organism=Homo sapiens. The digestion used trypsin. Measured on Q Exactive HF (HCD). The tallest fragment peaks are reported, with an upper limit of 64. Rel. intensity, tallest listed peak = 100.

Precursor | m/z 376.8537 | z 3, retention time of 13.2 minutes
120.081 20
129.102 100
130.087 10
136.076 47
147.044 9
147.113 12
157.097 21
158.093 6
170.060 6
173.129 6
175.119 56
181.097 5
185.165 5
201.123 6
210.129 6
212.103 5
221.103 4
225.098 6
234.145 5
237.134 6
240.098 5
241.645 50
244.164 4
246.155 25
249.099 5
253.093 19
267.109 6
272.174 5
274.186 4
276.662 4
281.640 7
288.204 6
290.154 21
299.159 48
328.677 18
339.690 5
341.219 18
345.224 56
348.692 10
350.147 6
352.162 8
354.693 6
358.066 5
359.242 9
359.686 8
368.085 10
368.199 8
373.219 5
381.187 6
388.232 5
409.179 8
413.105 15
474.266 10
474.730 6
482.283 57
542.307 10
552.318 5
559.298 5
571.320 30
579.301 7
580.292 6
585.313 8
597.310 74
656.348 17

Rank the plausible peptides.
{"YQEHPDLAR": 0.99}

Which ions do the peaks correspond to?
{"Y immonium": 136.076, "y1-NH3": 158.093, "y1": 175.119, "y2": 246.155, "y6^2+": 354.693, "y3": 359.242, "y4": 474.266, "y8-NH3^2+": 474.730, "y5": 571.320}